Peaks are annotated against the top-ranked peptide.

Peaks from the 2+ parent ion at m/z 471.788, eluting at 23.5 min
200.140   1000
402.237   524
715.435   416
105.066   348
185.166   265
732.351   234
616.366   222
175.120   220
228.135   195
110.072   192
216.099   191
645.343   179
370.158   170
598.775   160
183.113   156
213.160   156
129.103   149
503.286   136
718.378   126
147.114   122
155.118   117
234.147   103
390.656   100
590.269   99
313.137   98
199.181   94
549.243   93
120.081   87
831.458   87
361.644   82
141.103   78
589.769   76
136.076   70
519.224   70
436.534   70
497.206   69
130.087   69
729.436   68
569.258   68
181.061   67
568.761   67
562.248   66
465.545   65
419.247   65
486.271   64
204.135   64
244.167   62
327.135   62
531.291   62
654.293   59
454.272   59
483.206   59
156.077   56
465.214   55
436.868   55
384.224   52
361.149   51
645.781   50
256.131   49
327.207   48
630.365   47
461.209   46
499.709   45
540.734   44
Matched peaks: 200.14 is a2, 402.24 is y4, 715.44 is y7, 616.37 is y6, 228.14 is b2, 129.10 is y1-18, 503.29 is y5, 147.11 is y1, 234.15 is y2, 130.09 is y1-17, 384.22 is y4-18, 256.13 is internal PAS, 327.21 is b3
Candidate sequences:
#1 NIVLTPASK (99%)
PTMs: none
Monoisotopic mass: 941.5546 Da
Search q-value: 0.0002
Protein's organism: Saccharomyces cerevisiae
Residues whose order the peaks leave open: N1-I2, P6-A7

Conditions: Derived from Saccharomyces cerevisiae. Sample details: material: mitochondria; genotype: fmp40 deletion; method: Orbitrap Exploris 480, DDA positive mode. Proteins were cut into peptides with trypsin. Fragmented using HCD.